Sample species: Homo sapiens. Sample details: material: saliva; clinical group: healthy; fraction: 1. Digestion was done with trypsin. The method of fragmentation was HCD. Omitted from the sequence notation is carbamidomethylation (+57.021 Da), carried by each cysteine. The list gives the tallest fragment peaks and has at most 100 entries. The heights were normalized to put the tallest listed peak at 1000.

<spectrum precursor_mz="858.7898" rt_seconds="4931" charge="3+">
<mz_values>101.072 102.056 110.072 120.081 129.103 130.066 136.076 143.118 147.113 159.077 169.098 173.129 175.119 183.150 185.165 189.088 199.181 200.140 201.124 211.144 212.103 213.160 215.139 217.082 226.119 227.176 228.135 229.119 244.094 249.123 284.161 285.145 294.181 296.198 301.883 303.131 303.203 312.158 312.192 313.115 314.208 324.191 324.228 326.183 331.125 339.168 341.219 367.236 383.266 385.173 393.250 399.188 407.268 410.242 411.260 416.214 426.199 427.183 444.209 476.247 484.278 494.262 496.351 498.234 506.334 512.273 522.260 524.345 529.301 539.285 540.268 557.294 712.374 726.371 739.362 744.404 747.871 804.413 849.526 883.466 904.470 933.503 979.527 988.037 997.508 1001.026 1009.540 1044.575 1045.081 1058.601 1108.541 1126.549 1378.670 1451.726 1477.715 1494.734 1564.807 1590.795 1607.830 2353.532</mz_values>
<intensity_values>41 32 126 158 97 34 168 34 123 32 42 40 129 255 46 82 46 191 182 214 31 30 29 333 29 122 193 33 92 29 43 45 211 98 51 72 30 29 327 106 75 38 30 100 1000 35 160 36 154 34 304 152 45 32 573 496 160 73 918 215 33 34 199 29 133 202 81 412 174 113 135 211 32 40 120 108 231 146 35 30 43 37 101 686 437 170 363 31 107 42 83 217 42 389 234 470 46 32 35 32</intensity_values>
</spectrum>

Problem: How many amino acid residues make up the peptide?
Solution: The peptide has 23 residues.

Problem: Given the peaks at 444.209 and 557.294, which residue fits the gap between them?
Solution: Spacing 113.085 -> leucine or isoleucine (L/I), residue mass 113.084.

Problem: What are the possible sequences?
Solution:
* SENLLPITVLPN(+0.98)REPSTHVSNQK: very strong

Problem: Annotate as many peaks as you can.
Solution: {"101.072": "Imm-Q", "102.056": "Imm-E", "110.072": "Imm-H", "129.103": "y1-H2O", "147.113": "y1", "173.129": "internal TV-CO", "183.150": "internal LP-CO", "185.165": "internal VL-CO", "189.088": "a2", "199.181": "internal LL-CO", "200.140": "internal NL-CO", "201.124": "internal TV", "211.144": "internal LP", "213.160": "internal VL", "215.139": "internal IT", "217.082": "b2", "227.176": "internal LL", "228.135": "internal NL", "244.094": "internal EN", "294.181": "internal PIT-H2O", "296.198": "internal ITV-H2O", "303.131": "a3", "312.192": "internal PIT", "313.115": "b3-H2O", "314.208": "internal ITV", "324.228": "internal LLP", "331.125": "b3", "341.219": "internal NLL", "411.260": "internal PITV", "416.214": "a4", "426.199": "b4-H2O", "427.183": "b4-NH3", "444.209": "b4", "476.247": "y4", "498.234": "internal PN(+0.98)RE", "524.345": "internal PITVL", "529.301": "a5", "539.285": "b5-H2O", "540.268": "b5-NH3", "557.294": "b5", "712.374": "y6", "739.362": "y13-NH3++", "747.871": "y13++", "804.413": "y14++", "904.470": "y16++", "997.508": "y9", "1001.026": "y18-NH3++", "1009.540": "y18++", "1108.541": "y10-H2O", "1126.549": "y10", "1477.715": "y13-NH3", "1494.734": "y13", "1590.795": "y14-NH3", "1607.830": "y14"}

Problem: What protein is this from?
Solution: Exophilin-5 (EXPH5, Q8NEV8), residues 1669 to 1691.

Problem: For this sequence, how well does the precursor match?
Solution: The deviation from the calculated m/z of 858.7889 is +1.0 ppm.

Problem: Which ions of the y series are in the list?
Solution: y1, y4, y6, y9, y10, y13, y14, y16 and y18.